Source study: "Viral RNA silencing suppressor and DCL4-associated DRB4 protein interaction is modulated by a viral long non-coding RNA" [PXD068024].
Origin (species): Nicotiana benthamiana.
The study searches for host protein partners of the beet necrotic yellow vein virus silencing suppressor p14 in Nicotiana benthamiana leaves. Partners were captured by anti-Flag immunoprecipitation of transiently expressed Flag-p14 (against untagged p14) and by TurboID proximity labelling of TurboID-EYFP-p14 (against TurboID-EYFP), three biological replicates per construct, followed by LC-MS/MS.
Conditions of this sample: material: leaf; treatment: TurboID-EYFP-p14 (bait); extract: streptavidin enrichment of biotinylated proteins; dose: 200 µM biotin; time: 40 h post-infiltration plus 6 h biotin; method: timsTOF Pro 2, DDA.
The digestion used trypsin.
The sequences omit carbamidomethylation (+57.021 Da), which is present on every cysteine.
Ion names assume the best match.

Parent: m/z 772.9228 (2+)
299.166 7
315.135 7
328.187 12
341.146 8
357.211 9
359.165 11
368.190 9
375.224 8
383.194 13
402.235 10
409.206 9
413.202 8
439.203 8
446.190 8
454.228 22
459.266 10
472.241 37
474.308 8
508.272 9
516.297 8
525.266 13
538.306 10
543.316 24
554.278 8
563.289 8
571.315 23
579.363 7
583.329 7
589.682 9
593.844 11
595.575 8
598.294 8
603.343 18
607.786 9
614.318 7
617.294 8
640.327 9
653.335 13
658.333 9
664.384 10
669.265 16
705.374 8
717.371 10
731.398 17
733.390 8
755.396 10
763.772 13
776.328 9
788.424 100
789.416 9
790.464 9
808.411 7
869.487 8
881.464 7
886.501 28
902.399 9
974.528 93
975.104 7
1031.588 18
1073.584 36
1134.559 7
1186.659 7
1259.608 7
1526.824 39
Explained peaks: 341.146 [b4-H2O] | 357.211 [internal VGSI] | 454.228 [b5-H2O] | 472.241 [b5] | 474.308 [y4] | 543.316 [a6] | 571.315 [b6] | 593.844 [y11 2+] | 603.343 [y5] | 640.327 [b7-H2O] | 658.333 [b7] | 731.398 [y6] | 788.424 [y7] | 869.487 [y8-H2O] | 974.528 [y9] | 1073.584 [y10] | 1186.659 [y11]
ID: DVGSIVSVGQEVTVR (secure, 99%)
Chemical formula: C65H113N19O24
Calculated monoisotopic mass: 1543.8206 Da
Precursor neutral mass: 1543.831 Da
Order not shown by the fragments: D1-S4, V12-R15